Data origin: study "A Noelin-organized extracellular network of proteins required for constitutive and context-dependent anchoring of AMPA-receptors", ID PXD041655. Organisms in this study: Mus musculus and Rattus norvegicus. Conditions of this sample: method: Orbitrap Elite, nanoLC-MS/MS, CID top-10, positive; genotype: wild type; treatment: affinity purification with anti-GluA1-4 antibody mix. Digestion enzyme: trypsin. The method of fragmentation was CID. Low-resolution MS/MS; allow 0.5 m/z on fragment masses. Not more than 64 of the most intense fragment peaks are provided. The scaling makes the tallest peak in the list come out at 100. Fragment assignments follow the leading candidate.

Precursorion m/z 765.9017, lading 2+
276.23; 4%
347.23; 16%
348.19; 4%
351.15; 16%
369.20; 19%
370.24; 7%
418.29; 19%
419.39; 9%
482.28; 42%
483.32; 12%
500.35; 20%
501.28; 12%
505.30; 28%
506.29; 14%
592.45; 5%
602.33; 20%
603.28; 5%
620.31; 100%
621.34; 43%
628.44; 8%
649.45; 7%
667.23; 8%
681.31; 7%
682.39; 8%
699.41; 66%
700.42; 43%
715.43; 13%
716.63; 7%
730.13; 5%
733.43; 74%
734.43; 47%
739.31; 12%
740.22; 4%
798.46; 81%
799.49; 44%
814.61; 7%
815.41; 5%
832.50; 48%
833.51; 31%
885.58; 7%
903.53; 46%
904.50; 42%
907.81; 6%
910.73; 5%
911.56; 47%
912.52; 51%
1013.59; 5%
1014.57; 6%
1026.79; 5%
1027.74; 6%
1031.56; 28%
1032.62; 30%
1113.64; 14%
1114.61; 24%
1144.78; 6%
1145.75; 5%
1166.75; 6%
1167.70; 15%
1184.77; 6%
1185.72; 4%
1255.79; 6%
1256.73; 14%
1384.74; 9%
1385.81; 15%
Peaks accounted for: 276.23 y2 +EK, 347.23 y3 +A, 418.29 y4 +A, 505.30 y5 +S, 620.31 y6 +D, 733.43 y7 +L, 832.50 y8 +V, 903.53 y9 +A, 1031.56 y10 +Q, 1144.78 y11 +L, 500.35 b5, 628.44 b6 +Q, 699.41 b7 +A, 798.46 b8 +V, 911.56 b9 +L, 1113.64 b11 +DS, 1184.77 b12 +A, 1255.79 b13 +A, 1384.74 b14 +E, 602.33 y6-H2O, 715.43 y7-H2O, 814.61 y8-H2O, 885.58 y9-H2O, 1013.59 y10-H2O, 1014.57 y10-NH3, 369.20 b4-H2O, 482.28 b5-H2O, 681.31 b7-H2O, 682.39 b7-NH3, 1166.75 b12-H2O, 1167.70 b12-NH3, 483.32 b5-H2O M+1, 621.34 y6 M+1, 799.49 b8 M+1, 833.51 y8 M+1, 1145.75 y11 M+1, 1185.72 b12 M+1
Putative IDs:
  [Formyl]-GLSTLQAVLDSAAEK (prob. 80%)